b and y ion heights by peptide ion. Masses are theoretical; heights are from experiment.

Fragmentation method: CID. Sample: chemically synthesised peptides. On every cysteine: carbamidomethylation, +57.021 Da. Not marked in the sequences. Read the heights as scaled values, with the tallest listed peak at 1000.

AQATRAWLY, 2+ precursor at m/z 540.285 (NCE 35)
BEGIN PEAKS
{182.081, 30} (y1),
{200.103, 590} (b2),
{295.165, 10} (y2),
{440.737, 1000} (y7^2),
{449.748, 310} (b8^2),
{504.767, 30} (y8^2),
{552.282, 30} (y4),
{785.405, 10} (b7),
{880.468, 810} (y7),
{898.489, 60} (b8)
END PEAKS

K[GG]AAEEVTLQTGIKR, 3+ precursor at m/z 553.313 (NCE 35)
BEGIN PEAKS
{175.119, 30} (y1),
{257.635, 10} (b4^2),
{287.687, 30} (y5^2),
{303.214, 20} (y2),
{314.182, 80} (b2),
{351.716, 20} (y6^2),
{371.690, 30} (b6^2),
{385.219, 60} (b3),
{408.259, 50} (y7^2),
{416.298, 20} (y3),
{422.214, 40} (b7^2),
{458.782, 390} (y8^2),
{473.319, 180} (y4),
{478.756, 30} (b8^2),
{508.317, 90} (y9^2),
{514.262, 50} (b4),
{542.785, 20} (b9^2),
{572.838, 90} (y10^2),
{574.367, 230} (y5),
{593.309, 10} (b10^2),
{621.820, 40} (b11^2),
{637.359, 200} (y11^2),
{643.305, 90} (b5),
{672.878, 1000} (y12^2),
{702.426, 220} (y6),
{708.396, 160} (y13^2),
{742.373, 90} (b6),
{815.510, 50} (y7),
{843.421, 100} (b7),
{916.557, 30} (y8),
{956.505, 30} (b8)
END PEAKS

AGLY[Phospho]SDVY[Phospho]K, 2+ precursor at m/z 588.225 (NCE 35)
BEGIN PEAKS
{242.150, 60} (b3),
{346.139, 40} (y5^2),
{390.142, 280} (y2),
{467.653, 30} (y6^2),
{485.180, 370} (b4),
{489.211, 160} (y3),
{524.195, 1000} (y7^2),
{552.706, 510} (y8^2),
{572.212, 110} (b5),
{604.238, 100} (y4),
{687.239, 100} (b6),
{691.270, 590} (y5),
{786.307, 100} (b7),
{934.299, 480} (y6),
{1029.337, 70} (b8),
{1047.384, 60} (y7),
{1104.405, 20} (y8)
END PEAKS